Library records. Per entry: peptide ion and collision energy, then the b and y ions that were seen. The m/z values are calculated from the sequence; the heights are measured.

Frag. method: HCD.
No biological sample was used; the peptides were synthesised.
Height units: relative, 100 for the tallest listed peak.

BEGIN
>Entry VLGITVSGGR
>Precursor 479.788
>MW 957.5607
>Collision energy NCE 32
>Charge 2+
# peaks
{175.119, 2} (y1)
{213.160, 25} (b2)
{270.181, 26} (b3)
{289.162, 3} (y3)
{376.194, 13} (y4)
{383.265, 1} (b4)
{475.262, 14} (y5)
{576.310, 61} (y6)
{689.394, 8} (y7)
{746.416, 100} (y8)
{859.500, 10} (y9)
END

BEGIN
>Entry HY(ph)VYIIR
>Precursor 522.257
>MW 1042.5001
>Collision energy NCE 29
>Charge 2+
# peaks
{175.119, 30} (y1)
{288.203, 11} (y2)
{381.096, 37} (b2)
{401.287, 6} (y3)
{480.164, 10} (b3)
{564.350, 14} (y4)
{643.228, 15} (b4)
{663.419, 61} (y5)
{756.312, 25} (b5)
{869.396, 10} (b6)
{906.448, 100} (y6)
END

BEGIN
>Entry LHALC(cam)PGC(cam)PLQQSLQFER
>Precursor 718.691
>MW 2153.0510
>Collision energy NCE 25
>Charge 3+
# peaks
{175.119, 8} (y1)
{251.150, 8} (b2)
{304.162, 10} (y2)
{322.187, 11} (b3)
{346.681, 2} (b6 2+)
{375.192, 10} (b7 2+)
{435.271, 11} (b4)
{451.230, 19} (y3)
{454.235, 2} (y7 2+)
{455.207, 31} (b8 2+)
{503.733, 16} (b9 2+)
{518.265, 9} (y8 2+)
{560.276, 13} (b10 2+)
{574.807, 2} (y9 2+)
{579.289, 27} (y4)
{595.302, 61} (b5)
{623.333, 89} (y10 2+)
{624.305, 20} (b11 2+)
{688.334, 15} (b12 2+)
{692.373, 25} (y5)
{703.348, 6} (y11 2+)
{731.859, 10} (y12 2+)
{749.376, 24} (b7)
{779.405, 65} (y6)
{780.385, 42} (y13 2+)
{852.421, 5} (b15 2+)
{860.401, 7} (y14 2+)
{907.463, 80} (y7)
{909.407, 100} (b8)
{925.956, 2} (b16 2+)
{952.461, 2} (y16 2+)
{1035.522, 72} (y8)
{1119.544, 20} (b10)
{1148.606, 9} (y9)
{1245.659, 41} (y10)
{1247.602, 12} (b11)
{1575.777, 1} (b14)
END

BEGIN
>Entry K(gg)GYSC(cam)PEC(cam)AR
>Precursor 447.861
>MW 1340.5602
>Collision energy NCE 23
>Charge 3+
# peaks
{175.119, 2} (y1)
{203.597, 3} (y3 2+)
{246.156, 3} (y2)
{275.635, 4} (b4 2+)
{300.167, 2} (b2)
{316.645, 84} (y5 2+)
{355.650, 5} (b5 2+)
{396.660, 6} (y6 2+)
{404.176, 1} (b6 2+)
{406.187, 26} (y3)
{463.230, 9} (b3)
{468.698, 3} (b7 2+)
{535.229, 14} (y4)
{550.262, 22} (b4)
{632.282, 100} (y5)
{710.293, 44} (b5)
{792.313, 1} (y6)
{936.388, 1} (b7)
END

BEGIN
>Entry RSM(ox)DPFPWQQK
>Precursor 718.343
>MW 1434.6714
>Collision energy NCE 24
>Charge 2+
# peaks
{147.113, 9} (y1)
{275.171, 15} (y2)
{403.230, 8} (y3)
{424.192, 2} (b7 2+)
{506.203, 100} (b4)
{517.232, 3} (b8 2+)
{581.261, 7} (b9 2+)
{589.309, 2} (y4)
{645.290, 11} (b10 2+)
{750.324, 53} (b6)
{847.377, 4} (b7)
{930.483, 94} (y7)
{1033.456, 22} (b8)
{1161.515, 25} (b9)
{1289.573, 11} (b10)
END

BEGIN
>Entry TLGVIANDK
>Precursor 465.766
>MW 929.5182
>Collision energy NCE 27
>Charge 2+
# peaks
{215.139, 28} (b2)
{262.140, 2} (y2)
{272.160, 12} (b3)
{371.229, 4} (b4)
{376.183, 5} (y3)
{415.243, 2} (y8 2+)
{447.220, 12} (y4)
{560.304, 25} (y5)
{659.372, 6} (y6)
{716.394, 100} (y7)
{829.478, 3} (y8)
END

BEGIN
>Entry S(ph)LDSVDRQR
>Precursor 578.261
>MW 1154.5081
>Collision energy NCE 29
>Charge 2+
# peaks
{175.119, 11} (y1)
{287.656, 4} (y4 2+)
{303.178, 5} (y2)
{337.191, 2} (y5 2+)
{380.707, 100} (y6 2+)
{438.220, 25} (y7 2+)
{459.279, 19} (y3)
{494.762, 69} (y8 2+)
{574.306, 3} (y4)
{760.406, 2} (y6)
{981.404, 2} (b8)
END

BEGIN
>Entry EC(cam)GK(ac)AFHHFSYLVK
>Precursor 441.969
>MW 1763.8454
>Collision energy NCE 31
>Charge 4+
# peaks
{147.113, 100} (y1)
{246.181, 57} (y2)
{290.081, 3} (b2)
{359.265, 28} (y3)
{416.889, 3} (y10 3+)
{447.248, 35} (y7 2+)
{473.591, 19} (y11 3+)
{492.598, 26} (y12 3+)
{515.777, 58} (y8 2+)
{517.208, 3} (b4)
{522.329, 28} (y4)
{540.254, 11} (b13 3+)
{545.942, 4} (y13 3+)
{589.311, 24} (y9 2+)
{609.361, 33} (y5)
{622.269, 12} (b10 2+)
{624.830, 93} (y10 2+)
{738.393, 8} (y12 2+)
{756.429, 39} (y6)
{872.372, 10} (b7)
{893.488, 45} (y7)
{1030.547, 3} (y8)
END